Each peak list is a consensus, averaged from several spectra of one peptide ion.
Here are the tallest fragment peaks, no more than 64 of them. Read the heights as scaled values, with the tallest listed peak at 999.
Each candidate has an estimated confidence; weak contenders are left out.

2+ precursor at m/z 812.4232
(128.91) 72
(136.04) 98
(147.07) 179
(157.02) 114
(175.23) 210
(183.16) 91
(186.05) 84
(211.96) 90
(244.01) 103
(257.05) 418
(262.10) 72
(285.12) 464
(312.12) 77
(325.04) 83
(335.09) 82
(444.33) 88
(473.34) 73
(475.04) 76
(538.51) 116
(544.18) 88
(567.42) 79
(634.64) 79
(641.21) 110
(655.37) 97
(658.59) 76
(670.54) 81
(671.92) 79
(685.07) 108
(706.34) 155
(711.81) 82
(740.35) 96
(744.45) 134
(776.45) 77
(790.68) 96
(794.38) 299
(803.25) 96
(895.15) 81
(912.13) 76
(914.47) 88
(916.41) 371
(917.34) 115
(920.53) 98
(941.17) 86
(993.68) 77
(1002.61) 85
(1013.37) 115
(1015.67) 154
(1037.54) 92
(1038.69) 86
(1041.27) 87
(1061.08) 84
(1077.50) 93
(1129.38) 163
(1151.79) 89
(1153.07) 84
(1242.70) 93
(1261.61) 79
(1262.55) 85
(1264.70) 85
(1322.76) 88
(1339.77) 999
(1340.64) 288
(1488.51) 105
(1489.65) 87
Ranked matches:
  HFPLNVPFQNGPTR (very high, 99%)
Modifications: none; Matched intensity: 45%; Protein: Acyl-coenzyme A dehydrogenase (fadE, Q47146); Residues: 328-341; Protein's organism: Escherichia coli; Residues whose order the peaks leave open: H1-F2, P7-Q9, N10-T13
Peak assignments:
- 175.23: y1
- 544.18: y5
- 916.41: y8
- 1015.67: y9
- 1129.38: y10
- 1242.70: y11
- 1339.77: y12
- 670.54: y12²⁺
- 285.12: b2
- 157.02: y1-H2O
- 655.37: y6-NH3
- 1322.76: y12-NH3
- 257.05: a2
- 803.25: precursor-H2O²⁺
- 917.34: y8 M+1
- 1340.64: y12 M+1

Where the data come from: The sample was prepared from Escherichia coli. Fragmentation used: HCD. Fragments were measured at unit resolution, so match them within 0.5 m/z.